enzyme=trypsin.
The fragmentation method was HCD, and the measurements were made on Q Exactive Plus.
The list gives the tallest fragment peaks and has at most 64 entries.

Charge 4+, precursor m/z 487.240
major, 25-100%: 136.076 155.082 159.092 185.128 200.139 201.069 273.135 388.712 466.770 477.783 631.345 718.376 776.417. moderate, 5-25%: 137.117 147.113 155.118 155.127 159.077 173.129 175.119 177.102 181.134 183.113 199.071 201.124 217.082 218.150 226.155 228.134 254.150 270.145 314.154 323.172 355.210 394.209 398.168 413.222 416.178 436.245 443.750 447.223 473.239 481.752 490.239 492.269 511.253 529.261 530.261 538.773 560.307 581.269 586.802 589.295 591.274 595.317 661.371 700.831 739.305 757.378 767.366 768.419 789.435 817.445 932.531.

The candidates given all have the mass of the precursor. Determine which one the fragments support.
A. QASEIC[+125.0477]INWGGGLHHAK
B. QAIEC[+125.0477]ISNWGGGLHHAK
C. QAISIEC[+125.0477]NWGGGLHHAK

Chosen: A (QASEIC[+125.0477]INWGGGLHHAK). The matched b and y ions number 11 for A, 8 for B and 8 for C.

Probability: 0.99
Labelled peaks: 776.42 [y8] | 159.09 [immonium W] | 388.71 [y8++] | 200.14 [y2-H2O] | 481.75 [y9++] | 538.77 [y10++] | 530.26 [y10-NH3++] | 416.18 [b4] | 355.21 [y3] | 398.17 [b4-H2O] | 147.11 [y1] | 511.25 [b5-H2O] | 529.26 [b5] | 201.12 [y2-NH3] | 228.13 [int. GGL] | 218.15 [y2] | 492.27 [y4] | 757.38 [y13-NH3++] | 586.80 [y11-NH3++] | 700.83 [y12-NH3++] | 739.31 [b6-H2O] | 595.32 [y11++]